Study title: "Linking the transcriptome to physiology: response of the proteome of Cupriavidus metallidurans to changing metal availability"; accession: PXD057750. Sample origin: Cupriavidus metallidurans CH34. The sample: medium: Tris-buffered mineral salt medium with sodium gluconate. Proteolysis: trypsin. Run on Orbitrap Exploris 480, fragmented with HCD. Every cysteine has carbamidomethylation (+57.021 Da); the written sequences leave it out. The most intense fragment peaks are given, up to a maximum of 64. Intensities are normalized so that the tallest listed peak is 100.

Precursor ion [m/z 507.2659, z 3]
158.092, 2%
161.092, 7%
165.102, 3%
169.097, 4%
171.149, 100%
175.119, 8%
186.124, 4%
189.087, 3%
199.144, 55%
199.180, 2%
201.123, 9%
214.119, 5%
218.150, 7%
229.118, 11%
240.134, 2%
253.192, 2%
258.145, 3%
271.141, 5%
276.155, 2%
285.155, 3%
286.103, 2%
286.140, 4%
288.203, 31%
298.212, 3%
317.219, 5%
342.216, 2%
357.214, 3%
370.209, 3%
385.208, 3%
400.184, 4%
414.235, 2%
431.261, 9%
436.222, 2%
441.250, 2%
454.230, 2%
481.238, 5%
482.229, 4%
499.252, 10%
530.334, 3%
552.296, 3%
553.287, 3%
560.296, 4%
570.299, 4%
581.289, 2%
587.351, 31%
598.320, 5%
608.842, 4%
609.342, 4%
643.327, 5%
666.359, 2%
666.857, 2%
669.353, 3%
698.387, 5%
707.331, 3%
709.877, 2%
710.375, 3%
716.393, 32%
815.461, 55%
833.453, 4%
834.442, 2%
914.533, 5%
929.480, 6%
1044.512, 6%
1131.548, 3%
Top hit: TSDLNRPYVADIR - probable, 90%
Modifications: none
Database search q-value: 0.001
Organism: Cupriavidus metallidurans
Neutral mass: 1518.776 Da
Fragment annotation:
- y1-NH3, 158.092
- a2, 161.092
- y1, 175.119
- b2, 189.087
- b3-H2O, 286.103
- y2, 288.203
- y9++, 552.296
- y10++, 608.842
- y10++ 13C, 609.342
- y11++, 666.359
- y11++ 13C, 666.857
- y12++, 709.877
- y12++ 13C, 710.375
- y7, 833.453
Likely interfering peptide: VVVEGVNVAK, charge 2, m/z 507.30; its peaks: b2 199.144, y2 218.150, b3 298.212, y3 317.219, y4 431.261, y5 530.334, y6 587.351, y7 716.393, y8 815.461, y9 914.533